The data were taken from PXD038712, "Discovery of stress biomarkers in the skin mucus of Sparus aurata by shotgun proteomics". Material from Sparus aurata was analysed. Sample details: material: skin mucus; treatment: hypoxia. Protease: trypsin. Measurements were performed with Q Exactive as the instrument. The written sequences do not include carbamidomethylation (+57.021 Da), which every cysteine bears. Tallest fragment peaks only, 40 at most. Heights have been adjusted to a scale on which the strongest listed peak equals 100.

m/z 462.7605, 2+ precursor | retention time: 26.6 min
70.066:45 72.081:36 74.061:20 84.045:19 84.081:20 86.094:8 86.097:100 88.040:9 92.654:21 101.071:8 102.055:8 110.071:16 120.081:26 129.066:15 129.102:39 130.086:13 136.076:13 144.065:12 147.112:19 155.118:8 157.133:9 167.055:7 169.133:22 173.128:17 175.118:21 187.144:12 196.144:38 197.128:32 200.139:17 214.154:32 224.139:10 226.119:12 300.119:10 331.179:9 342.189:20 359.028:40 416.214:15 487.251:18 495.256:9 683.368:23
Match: QLPVAGPDK
ID confidence: very strong, 99%
Matched intensity: 61%
Cleavages seen: 4 of 8
Measured neutral mass: 923.506 Da
Peak labels: 147.11: y1, 416.21: y4, 487.25: y5, 683.37: y7, 342.19: y7++, 129.10: y1-H2O, 130.09: y1-NH3, 224.14: b2-H2O, 101.07: a1, 214.15: a2, 129.07: internal AG, 169.13: internal PV-CO, 197.13: internal PV, 226.12: internal AGP, 70.07: immonium P, 72.08: immonium V, 84.05: immonium Q-NH3, 84.08: immonium K-NH3, 86.10: immonium L/I, 88.04: immonium D